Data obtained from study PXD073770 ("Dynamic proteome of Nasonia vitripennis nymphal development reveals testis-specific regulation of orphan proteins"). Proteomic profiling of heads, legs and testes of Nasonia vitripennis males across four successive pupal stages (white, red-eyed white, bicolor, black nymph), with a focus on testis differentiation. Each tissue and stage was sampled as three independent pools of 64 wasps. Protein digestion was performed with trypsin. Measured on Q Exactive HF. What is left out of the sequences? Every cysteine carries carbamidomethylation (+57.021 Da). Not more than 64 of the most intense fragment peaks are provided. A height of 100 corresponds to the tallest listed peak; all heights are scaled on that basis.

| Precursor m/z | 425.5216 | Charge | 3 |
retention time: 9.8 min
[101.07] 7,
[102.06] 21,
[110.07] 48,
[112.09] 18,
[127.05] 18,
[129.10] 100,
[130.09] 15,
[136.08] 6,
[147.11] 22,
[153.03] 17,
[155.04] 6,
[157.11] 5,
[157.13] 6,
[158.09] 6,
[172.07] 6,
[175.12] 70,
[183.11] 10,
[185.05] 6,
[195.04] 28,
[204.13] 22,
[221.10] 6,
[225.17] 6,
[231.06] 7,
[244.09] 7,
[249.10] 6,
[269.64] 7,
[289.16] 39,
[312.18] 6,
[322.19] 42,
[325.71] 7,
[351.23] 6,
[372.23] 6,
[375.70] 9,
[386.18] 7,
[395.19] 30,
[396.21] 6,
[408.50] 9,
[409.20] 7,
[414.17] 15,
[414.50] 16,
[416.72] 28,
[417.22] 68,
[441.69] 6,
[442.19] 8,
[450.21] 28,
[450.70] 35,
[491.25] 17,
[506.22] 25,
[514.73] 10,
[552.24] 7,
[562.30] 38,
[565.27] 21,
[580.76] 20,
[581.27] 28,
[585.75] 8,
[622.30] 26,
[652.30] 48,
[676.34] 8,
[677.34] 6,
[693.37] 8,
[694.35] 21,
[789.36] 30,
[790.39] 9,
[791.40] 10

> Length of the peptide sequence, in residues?
Residues: 11.

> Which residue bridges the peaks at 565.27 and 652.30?
The match is serine (S): gap 87.03, residue mass 87.03.

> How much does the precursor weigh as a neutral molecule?
With 1.00728 as the proton mass, (m/z − 1.00728) × 3 = 1273.543 Da.

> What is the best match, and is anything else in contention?
NGGEQHSNEFR (0.99)

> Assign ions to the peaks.
y1 (175.12) | y5 (652.30) | H immonium (110.07) | y2 (322.19) | y7-17^2 (450.70) | y6 (789.36) | y6^2 (395.19) | y7-18^2 (450.21) | y4 (565.27) | E immonium (102.06) | y10^2 (580.76) | R-17 immonium (112.09) | y6-18^2 (386.18) | int(GGE) (244.09) | Q immonium (101.07) | y9^2 (552.24) | y1-17 (158.09) | b2-17 (155.04) | b2 (172.07) | y1-18 (157.11)